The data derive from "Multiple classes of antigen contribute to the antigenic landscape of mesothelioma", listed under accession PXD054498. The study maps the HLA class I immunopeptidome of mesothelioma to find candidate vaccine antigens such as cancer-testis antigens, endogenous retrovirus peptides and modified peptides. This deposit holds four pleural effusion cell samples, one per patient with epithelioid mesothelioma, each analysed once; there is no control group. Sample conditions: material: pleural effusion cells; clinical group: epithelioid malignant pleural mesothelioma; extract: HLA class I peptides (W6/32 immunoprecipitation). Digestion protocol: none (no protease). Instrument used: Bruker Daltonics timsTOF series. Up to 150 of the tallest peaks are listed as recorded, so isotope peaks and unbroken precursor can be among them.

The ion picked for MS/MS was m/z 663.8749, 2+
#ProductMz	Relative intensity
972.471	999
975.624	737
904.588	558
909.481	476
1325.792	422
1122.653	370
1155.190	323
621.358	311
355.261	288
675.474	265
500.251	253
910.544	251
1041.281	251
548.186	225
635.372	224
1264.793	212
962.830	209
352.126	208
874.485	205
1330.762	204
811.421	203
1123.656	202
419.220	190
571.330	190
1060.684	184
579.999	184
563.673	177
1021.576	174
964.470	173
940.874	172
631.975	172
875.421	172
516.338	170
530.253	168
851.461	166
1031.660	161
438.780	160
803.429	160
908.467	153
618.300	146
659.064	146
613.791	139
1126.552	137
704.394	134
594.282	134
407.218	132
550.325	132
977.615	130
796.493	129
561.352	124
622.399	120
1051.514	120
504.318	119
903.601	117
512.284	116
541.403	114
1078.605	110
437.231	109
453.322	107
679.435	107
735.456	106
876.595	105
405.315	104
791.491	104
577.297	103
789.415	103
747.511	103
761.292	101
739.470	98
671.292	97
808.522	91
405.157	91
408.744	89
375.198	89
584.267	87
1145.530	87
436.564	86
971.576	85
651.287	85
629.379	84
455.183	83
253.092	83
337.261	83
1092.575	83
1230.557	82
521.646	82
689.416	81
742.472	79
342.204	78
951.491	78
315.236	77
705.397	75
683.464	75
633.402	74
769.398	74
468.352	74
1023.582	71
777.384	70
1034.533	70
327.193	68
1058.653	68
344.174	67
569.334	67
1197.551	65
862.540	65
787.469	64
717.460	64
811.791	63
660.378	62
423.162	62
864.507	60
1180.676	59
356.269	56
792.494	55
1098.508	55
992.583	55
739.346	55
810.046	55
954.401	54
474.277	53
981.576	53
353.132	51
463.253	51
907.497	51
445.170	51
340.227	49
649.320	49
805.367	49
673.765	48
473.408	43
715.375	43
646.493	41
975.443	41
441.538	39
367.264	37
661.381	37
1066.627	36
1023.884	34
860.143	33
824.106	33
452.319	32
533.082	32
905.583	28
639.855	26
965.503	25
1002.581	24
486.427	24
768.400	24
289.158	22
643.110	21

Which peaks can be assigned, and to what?
y8	972.471
b9	975.624
b8	904.588
b10	1122.653
internal PPELLA	621.358
b3	355.261
y2	352.126
y7-CH4SO	811.421
b10 isotope	1123.656
y7	875.421
y8-CH4SO	908.467
internal LPPE	437.231
b7	791.491
y3-H2O	405.157
b3-H2O	337.261
b10-CH4SO	1058.653
b6-H2O	660.378
y3	423.162
b3 isotope	356.269
b7 isotope	792.494
y2 isotope	353.132
y5	649.320
b6-H2O isotope	661.381
b4	452.319
b8 isotope	905.583

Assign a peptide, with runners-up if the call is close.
{"KLLPPELLAM[+15.9949]W": 0.99}

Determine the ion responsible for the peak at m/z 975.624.
m/z 975.624 is identified as b9, representing the first 9 residues (KLLPPELLA), charge 1+.

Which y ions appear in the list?
y2, y3, y5, y7 and y8.